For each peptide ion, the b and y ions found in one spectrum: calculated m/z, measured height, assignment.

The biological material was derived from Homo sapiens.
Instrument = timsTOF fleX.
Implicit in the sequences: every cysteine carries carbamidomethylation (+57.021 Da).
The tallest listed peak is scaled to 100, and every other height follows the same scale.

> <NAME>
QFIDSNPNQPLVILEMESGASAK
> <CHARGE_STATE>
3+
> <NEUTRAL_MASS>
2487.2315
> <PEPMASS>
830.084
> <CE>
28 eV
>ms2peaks
722.889 100 [y14++]
520.273 90 [y6]
433.241 88 [y5]
511.745 84 [y10++]
1022.482 82 [y10]
649.315 70 [y7]
802.373 70 [b7]
591.277 66 [b5]
843.940 66 [y16++]
892.467 66 [y17++]
305.182 53 [y3]
1044.474 51 [b9]
916.416 50 [b8]
1135.566 46 [y11]
1234.635 42 [y12]
780.356 39 [y8]
705.320 37 [b6]
1254.611 36 [b11]
376.219 35 [y4]
909.398 12 [y9]
END

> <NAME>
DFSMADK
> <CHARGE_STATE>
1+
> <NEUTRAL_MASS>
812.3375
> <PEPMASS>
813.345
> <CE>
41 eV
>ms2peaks
262.140 100 [y2]
481.175 94 [b4]
333.177 84 [y3]
551.249 74 [y5]
464.217 63 [y4]
698.318 62 [y6]
350.135 48 [b3]
667.239 37 [b6]
END

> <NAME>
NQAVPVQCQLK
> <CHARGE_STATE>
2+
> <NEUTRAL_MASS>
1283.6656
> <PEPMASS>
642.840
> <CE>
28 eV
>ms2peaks
872.466 100 [y7]
413.214 40 [b4]
314.146 27 [b3]
243.109 20 [b2]
1042.571 12 [y9]
676.345 9 [y5]
737.394 9 [b7]
971.534 7 [y8]
388.255 7 [y3]
548.286 7 [y4]
1138.567 7 [b10]
775.413 6 [y6]
510.267 6 [b5]
609.336 1 [b6]
END

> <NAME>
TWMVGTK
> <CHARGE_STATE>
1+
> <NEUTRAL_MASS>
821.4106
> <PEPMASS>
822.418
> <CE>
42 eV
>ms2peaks
288.134 100 [b2]
419.175 68 [b3]
676.312 63 [b6]
404.250 47 [y4]
305.182 38 [y3]
518.243 25 [b4]
721.370 22 [y6]
575.265 19 [b5]
535.291 15 [y5]
END

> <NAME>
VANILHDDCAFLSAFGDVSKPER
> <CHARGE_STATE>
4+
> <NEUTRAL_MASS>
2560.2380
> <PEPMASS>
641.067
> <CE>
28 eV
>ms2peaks
596.801 100 [y11++]
726.878 52 [y13++]
628.790 46 [b11++]
762.396 26 [y14++]
439.722 25 [b8++]
957.439 23 [y17++]
653.344 22 [y12++]
517.767 19 [y9++]
616.341 18 [y5]
285.156 17 [b3]
553.285 17 [y10++]
878.437 16 [b8]
728.848 15 [b13++]
1109.504 14 [b10]
715.410 14 [y6]
555.256 13 [b10++]
685.332 12 [b12++]
1034.526 12 [y9]
444.233 12 [y8++]
899.925 12 [y16++]
887.458 12 [y8]
519.737 12 [b9++]
401.214 11 [y3]
648.383 11 [b6]
763.410 11 [b7]
1025.968 11 [y18++]
842.412 11 [y15++]
1256.573 10 [b11]
1105.564 8 [y10]
830.437 7 [y7]
1038.467 7 [b9]
1082.510 7 [y19++]
1192.596 7 [y11]
529.309 6 [y4]
398.240 3 [b4]
END

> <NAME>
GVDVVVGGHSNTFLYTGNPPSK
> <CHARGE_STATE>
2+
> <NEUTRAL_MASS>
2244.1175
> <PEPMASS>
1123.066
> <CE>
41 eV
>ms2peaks
1122.554 100 [b12]
863.426 80 [y8]
428.250 72 [y4]
700.362 57 [y7]
1123.578 54 [y10]
976.510 41 [y9]
907.463 39 [b10]
626.351 28 [b7]
END

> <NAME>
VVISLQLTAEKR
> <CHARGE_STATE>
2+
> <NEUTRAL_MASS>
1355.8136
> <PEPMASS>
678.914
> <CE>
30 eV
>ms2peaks
399.260 100 [b4]
845.484 80 [y7]
1257.753 61 [y11]
604.341 59 [y5]
717.425 56 [y6]
1045.600 36 [y9]
1158.684 30 [y10]
958.568 24 [y8]
432.257 11 [y3]
END

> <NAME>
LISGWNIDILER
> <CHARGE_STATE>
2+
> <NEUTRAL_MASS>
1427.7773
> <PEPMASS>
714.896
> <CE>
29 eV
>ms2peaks
1202.616 100 [y10]
645.357 76 [y5]
304.162 68 [y2]
417.246 68 [y3]
758.441 56 [y6]
872.484 42 [y7]
1115.584 37 [y9]
1058.563 33 [y8]
END

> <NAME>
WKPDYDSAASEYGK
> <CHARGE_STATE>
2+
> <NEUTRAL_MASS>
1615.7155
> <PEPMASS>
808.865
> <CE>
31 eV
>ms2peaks
527.261 100 [b4]
812.378 77 [y8]
927.405 77 [y9]
315.182 74 [b2]
1302.548 53 [y12]
1205.496 45 [y11]
1090.469 23 [y10]
END

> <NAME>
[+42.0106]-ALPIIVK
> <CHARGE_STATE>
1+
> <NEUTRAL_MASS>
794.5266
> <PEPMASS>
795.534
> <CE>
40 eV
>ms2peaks
649.428 100 [b6]
569.402 73 [y5]
437.276 65 [b4]
550.360 63 [b5]
359.265 61 [y3]
682.486 51 [y6]
324.192 6 [b3]
END

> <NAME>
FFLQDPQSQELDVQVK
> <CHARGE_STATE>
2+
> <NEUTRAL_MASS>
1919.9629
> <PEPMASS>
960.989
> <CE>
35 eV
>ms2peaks
651.314 100 [b5]
473.308 59 [y4]
408.228 48 [b3]
1045.552 48 [y9]
748.366 43 [b6]
536.287 42 [b4]
1173.611 39 [y10]
588.335 32 [y5]
295.144 30 [b2]
701.419 28 [y6]
1270.664 24 [y11]
958.520 18 [y8]
876.425 7 [b7]
1091.516 6 [b9]
1675.796 6 [b14]
END

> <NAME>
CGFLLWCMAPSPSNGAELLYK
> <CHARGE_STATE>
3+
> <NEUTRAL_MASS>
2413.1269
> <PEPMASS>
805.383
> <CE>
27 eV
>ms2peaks
638.333 100 [y12++]
546.290 69 [y10++]
589.806 44 [y11++]
310.176 37 [y2]
591.296 37 [b5]
673.851 29 [y13++]
912.426 28 [y16++]
907.488 26 [y8]
536.344 25 [y4]
819.387 24 [y15++]
937.406 24 [b7]
365.128 23 [b3]
1139.484 22 [b9]
1068.446 22 [b8]
968.968 21 [y17++]
1323.568 21 [b11]
1275.658 19 [y12]
478.212 18 [b4]
994.520 17 [y9]
423.260 12 [y3]
777.375 11 [b6]
1091.573 4 [y10]
END

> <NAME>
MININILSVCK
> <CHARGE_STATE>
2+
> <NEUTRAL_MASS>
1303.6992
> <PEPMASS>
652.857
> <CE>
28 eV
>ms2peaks
359.175 100 [b3]
833.455 80 [y7]
606.328 72 [y5]
493.244 65 [y4]
998.570 65 [b9]
307.143 51 [y2]
1060.582 47 [y9]
406.212 38 [y3]
699.386 38 [b6]
472.259 37 [b4]
812.470 35 [b7]
1158.601 34 [b10]
899.502 34 [b8]
946.539 28 [y8]
1173.666 27 [y10]
586.302 22 [b5]
719.412 22 [y6]
END